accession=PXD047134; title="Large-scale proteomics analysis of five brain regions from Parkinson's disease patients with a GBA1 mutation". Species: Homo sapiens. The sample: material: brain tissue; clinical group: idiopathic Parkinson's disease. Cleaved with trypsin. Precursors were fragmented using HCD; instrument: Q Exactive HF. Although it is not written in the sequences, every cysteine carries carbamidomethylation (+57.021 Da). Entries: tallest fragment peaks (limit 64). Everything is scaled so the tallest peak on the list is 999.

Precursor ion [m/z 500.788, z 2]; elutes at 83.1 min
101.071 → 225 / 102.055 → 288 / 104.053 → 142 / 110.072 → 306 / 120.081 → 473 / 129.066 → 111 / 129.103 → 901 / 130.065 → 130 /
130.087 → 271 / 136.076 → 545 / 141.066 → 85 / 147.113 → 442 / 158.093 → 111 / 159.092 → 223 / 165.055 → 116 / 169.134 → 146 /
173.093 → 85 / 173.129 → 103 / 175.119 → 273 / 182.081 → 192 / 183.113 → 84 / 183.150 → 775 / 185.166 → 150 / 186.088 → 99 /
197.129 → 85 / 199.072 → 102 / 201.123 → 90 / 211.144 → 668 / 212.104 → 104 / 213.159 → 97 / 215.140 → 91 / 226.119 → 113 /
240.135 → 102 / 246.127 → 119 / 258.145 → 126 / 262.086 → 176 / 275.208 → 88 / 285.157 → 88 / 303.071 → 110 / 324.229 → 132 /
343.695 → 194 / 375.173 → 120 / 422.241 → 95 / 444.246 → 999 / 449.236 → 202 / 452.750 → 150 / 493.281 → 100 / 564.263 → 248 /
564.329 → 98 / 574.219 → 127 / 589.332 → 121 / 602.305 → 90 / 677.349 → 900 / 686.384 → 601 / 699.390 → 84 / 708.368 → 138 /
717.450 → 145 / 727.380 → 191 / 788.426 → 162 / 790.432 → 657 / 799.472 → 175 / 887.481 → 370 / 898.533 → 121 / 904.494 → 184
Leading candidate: LPLLDTNSK 99%
Calculated monoisotopic mass: 999.5601 Da
Share of listed intensity explained: 44%
Source protein: Maestro heat-like repeat-containing protein family member 1 (MROH1, Q8NDA8)
Position in protein: 397-405
Organism: Homo sapiens
Measured neutral mass: 999.561 Da
Order not shown by the fragments: T6-S8
Assignments:
| m/z | ion |
|---|---|
| 129.103 | y1-H2O |
| 130.087 | y1-NH3 |
| 147.113 | y1 |
| 183.150 | a2 |
| 211.144 | b2 |
| 324.229 | b3 |
| 444.246 | y8++ |
| 449.236 | y4 |
| 564.263 | y5 |
| 677.349 | y6 |
| 790.432 | y7 |
| 887.481 | y8 |
Likely interfering peptide: AGVTCIVLPAENKK, charge 3, m/z 500.61; its peaks: b2 129.066, y2 275.208, y5 589.332, y6 686.384, y7 799.472, y8 898.533